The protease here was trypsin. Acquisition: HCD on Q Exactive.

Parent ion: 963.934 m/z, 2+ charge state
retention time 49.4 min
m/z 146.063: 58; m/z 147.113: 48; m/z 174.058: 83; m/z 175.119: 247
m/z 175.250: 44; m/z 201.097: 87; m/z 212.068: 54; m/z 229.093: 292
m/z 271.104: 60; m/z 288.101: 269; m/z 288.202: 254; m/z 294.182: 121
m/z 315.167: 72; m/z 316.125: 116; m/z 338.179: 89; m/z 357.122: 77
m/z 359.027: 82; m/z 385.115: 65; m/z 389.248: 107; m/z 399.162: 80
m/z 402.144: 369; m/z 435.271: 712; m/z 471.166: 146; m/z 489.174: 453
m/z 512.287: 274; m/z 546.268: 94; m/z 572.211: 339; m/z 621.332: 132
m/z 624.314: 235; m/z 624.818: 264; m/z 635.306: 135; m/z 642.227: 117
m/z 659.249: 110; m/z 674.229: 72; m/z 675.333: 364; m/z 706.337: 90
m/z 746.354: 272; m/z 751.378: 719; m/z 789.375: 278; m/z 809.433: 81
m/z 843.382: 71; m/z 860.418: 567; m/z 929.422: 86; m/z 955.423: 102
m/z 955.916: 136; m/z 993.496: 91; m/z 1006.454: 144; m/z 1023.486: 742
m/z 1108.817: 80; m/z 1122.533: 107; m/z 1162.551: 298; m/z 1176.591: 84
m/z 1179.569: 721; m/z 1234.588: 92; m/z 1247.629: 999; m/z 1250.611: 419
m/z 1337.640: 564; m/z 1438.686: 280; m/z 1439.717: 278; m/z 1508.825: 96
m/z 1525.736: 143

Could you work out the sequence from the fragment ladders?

With a charge of 2+, the precursor at m/z 963.934 amounts to 1925.853 Da as a neutral molecule.

In the y series, reading runs from the C-terminus and begins at water plus a proton (19.018):
y1 147.113: +128.095 = K
y3 389.248: +242.135 = a gap (could be E + L/I, or K + N, in either order)
y 675.333: +286.085 = an open gap
y 789.375: +114.042 = N
y 860.418: +71.043 = A
y 1023.486: +163.068 = Y
y 1179.569: +156.083 = a gap (could be R, or G + V, in either order)
y 1250.611: +71.042 = A
y 1337.640: +87.029 = S
y 1438.686: +101.046 = T
y 1525.736: +87.050 = S
Taking the last y ion from MH+ leaves 401.12 = an open gap

Take a proton (1.007) as the start and read the b series from the N-terminus:
b1 174.058: +173.051 = M with the terminal +42.01
b2 288.101: +114.043 = N
b3 402.144: +114.043 = N
b4 489.174: +87.030 = S

Together the steps give [+42.0106]-MNNSTSA(156.083 Da)YAN(286.085 Da)(242.135 Da)K, with each open stretch written as its mass.

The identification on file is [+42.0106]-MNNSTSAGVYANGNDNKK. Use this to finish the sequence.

The gap of 156.083 is GV, calculated 156.090.
The gap of 286.085 is GND, calculated 286.091.
The gap of 242.135 is NK, calculated 242.138.
Whole peptide: calculated 1925.854 Da, measured 1925.853.

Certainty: 99%
Peak labels: 147.11 y1, 389.25 y3, 675.33 y6, 789.38 y7, 860.42 y8, 1023.49 y9, 1122.53 y10, 1179.57 y11, 1250.61 y12, 1337.64 y13, 1438.69 y14, 1525.74 y15, 174.06 b1, 288.10 b2, 402.14 b3, 489.17 b4, 843.38 y8-NH3, 1006.45 y9-NH3, 1162.55 y11-NH3, 385.12 b3-NH3, 471.17 b4-H2O, 572.21 b5-H2O, 659.25 b6-H2O, 146.06 a1, 955.42 prec-NH3++, 201.10 int(NN-CO), 229.09 int(NN), 315.17 int(SAGV), 316.13 int(NNS)